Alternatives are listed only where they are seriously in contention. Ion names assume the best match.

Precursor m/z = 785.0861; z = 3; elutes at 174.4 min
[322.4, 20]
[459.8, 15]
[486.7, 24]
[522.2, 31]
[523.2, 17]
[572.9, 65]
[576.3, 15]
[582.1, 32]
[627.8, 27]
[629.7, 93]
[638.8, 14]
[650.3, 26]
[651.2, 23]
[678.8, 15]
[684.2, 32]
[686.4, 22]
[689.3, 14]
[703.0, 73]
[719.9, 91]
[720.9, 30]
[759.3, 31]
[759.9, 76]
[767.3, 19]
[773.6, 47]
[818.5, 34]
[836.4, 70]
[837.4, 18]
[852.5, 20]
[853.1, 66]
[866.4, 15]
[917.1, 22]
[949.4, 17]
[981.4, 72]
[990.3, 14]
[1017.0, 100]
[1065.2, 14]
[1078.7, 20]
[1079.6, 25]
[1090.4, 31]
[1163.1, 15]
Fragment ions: 322.4 (y2) | 522.2 (y4) | 572.9 (b9-H2O++) | 576.3 (b3) | 582.1 (b9++) | 650.3 (y5) | 689.3 (b4) | 703.0 (b11++) | 759.3 (b12++) | 818.5 (b5) | 836.4 (y6) | 837.4 (y6 M+1) | 852.5 (b13++) | 949.4 (y7) | 981.4 (b15++) | 990.3 (b7) | 1017.0 (b16++) | 1078.7 (y8) | 1090.4 (b17++)
Putative IDs: {"(tmt)-FAQLETAATLELWQEAFR": 0.99}
Elemental formula: C106[13C]4H166N25[15N]O31
Intensity explained: 50%
Bond coverage: 13 of 17
Organism: Paratrimastix pyriformis
Order taken from the database: F1-Q3, T6-A7, A8-T9

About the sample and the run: organism=Paratrimastix pyriformis. Sample details: material: cells; tmt channels: differential centrifugation subcellular fractions (LOPIT). Proteolysis was carried out with trypsin. The peptide ions were fragmented by CID; the mass spectrometer was Orbitrap Fusion. Fragment tolerance: 0.5 m/z.